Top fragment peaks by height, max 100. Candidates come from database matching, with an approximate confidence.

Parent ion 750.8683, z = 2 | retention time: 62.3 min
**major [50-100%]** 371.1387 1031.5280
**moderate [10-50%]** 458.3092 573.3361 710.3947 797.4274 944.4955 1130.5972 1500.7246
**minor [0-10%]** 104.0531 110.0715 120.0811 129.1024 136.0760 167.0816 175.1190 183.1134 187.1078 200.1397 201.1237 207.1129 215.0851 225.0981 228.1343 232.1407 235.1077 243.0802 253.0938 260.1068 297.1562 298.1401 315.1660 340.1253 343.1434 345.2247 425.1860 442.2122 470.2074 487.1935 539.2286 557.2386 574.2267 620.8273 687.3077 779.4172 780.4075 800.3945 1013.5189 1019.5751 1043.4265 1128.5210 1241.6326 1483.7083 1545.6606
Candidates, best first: {"(-17.03)-QMQVSFSHDLLGR": "high"}
Modified residues: cyclisation to pyroglutamate on the N-terminus | Precursor error: +2.0 ppm | Bond coverage: 11 of 12 | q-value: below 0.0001 | Precursor neutral mass: 1499.722 Da | Residues the ladder does not order: Q1-M2
Explained peaks: {"Imm-M": 104.0531, "Imm-H": 110.0715, "Imm-F": 120.0811, "y1": 175.1190, "int(VS)": 187.1078, "int(QV-CO)": 200.1397, "int(SF-CO)": 207.1129, "a2": 215.0851, "int(SH)": 225.0981, "int(QV)": 228.1343, "y2": 232.1407, "int(SF)": 235.1077, "b2": 243.0802, "int(HD)": 253.0938, "int(MQ)": 260.1068, "int(QVS-H2O)": 297.1562, "int(QVS)": 315.1660, "int(SHD)": 340.1253, "a3": 343.1434, "y3": 345.2247, "b3": 371.1387, "a4": 442.2122, "y4": 458.3092, "b4": 470.2074, "int(FSHD)": 487.1935, "b5-H2O": 539.2286, "b5": 557.2386, "y5": 573.3361, "y11-H2O 2+": 620.8273, "y6": 710.3947, "y7-H2O": 779.4172, "y7-NH3": 780.4075, "y7": 797.4274, "y8": 944.4955, "y9-H2O": 1013.5189, "y9": 1031.5280, "b9": 1043.4265, "y10": 1130.5972, "y11-NH3": 1241.6326, "prec": 1500.7246}

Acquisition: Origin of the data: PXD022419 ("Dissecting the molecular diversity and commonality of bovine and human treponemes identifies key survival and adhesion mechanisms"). Conditions of this sample: organism: Treponema phagedenis; material: cell pellet. Digestion was done with trypsin. Instrument: Q Exactive.